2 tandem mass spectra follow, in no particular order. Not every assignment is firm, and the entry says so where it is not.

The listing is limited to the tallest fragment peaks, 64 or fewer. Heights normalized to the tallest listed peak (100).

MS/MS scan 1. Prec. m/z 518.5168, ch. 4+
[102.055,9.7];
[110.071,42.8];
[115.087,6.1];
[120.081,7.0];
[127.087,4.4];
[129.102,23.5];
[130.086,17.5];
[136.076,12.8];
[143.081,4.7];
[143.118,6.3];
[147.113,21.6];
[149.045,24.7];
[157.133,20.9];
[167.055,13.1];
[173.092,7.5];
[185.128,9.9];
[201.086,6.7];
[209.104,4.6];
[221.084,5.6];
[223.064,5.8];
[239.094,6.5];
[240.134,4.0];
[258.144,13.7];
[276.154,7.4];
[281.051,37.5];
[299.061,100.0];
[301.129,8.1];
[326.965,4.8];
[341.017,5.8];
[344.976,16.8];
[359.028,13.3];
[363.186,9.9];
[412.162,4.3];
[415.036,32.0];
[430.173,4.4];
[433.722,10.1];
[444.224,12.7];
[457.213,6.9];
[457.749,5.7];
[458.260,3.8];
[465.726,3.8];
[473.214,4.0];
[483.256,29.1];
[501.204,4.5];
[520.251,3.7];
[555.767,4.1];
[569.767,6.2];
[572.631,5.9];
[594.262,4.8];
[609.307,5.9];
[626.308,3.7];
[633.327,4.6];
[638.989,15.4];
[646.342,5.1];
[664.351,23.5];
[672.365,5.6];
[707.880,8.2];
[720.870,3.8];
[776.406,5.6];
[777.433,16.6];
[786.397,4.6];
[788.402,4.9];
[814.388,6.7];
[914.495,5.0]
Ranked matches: unassigned

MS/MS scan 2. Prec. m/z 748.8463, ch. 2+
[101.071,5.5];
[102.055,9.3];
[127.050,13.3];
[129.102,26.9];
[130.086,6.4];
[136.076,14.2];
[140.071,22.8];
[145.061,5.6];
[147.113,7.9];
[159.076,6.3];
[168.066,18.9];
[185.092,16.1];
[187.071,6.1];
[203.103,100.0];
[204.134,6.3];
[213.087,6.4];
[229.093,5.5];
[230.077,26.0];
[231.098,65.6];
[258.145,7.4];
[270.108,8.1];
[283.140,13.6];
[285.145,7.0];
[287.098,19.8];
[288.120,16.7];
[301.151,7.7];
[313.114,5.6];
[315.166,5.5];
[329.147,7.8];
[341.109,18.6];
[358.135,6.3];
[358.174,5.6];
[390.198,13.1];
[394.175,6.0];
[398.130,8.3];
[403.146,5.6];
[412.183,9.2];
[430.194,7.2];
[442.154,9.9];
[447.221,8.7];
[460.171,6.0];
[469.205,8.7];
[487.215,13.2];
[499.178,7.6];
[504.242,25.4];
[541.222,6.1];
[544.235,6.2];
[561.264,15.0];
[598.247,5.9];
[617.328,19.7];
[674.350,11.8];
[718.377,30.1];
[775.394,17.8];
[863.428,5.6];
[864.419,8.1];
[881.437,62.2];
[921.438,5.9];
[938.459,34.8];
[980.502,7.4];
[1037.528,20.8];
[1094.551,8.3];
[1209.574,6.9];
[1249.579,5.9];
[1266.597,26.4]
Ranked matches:
1. TEGD[Carbamidomethyl]GVYTLNNEK, 45%
2. TEGDGVYTLNNE[Carbamidomethyl]K, 30%
3. other, 25%
Assignments for the leading candidate: 147.113 -> y1, 390.198 -> y3, 504.242 -> y4, 617.328 -> y5, 718.377 -> y6, 881.437 -> y7, 980.502 -> y8, 1037.528 -> y9, 1209.574 -> y10, 1266.597 -> y11, 231.098 -> b2, 288.120 -> b3, 460.171 -> b4, 129.102 -> y1-H2O, 130.086 -> y1-NH3, 258.145 -> y2-H2O, 487.215 -> y4-NH3, 863.428 -> y7-H2O, 864.419 -> y7-NH3, 1249.579 -> y11-NH3, 213.087 -> b2-H2O, 270.108 -> b3-H2O, 442.154 -> b4-H2O, 499.178 -> b5-H2O, 598.247 -> b6-H2O, 203.103 -> a2, 159.076 -> int(EG-CO), 187.071 -> int(EG), 229.093 -> int(NN), 230.077 -> int(GD[Carbamidomethyl]), 287.098 -> int(GD[Carbamidomethyl]G), 329.147 -> int(D[Carbamidomethyl]GV), 358.135 -> int(NNE), 102.055 -> immonium E, 136.076 -> immonium Y

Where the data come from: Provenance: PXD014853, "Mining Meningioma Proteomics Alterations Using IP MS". The sample was taken from Homo sapiens. Interaction partners of Annexin A2 (ANXA2) were sought in meningioma brain tumor tissue by immunoprecipitation with an ANXA2-specific antibody followed by LC-MS/MS. This belongs to a larger proteomics study of meningioma grades versus non-tumor controls. Experimental condition: material: brain tumor tissue lysate; treatment: immunoprecipitation with anti-ANXA2 antibody; extract: ANXA2 immunoprecipitate, SDS-PAGE separated. Proteins were proteolysed with trypsin. Recorded with HCD fragmentation (instrument: Q Exactive).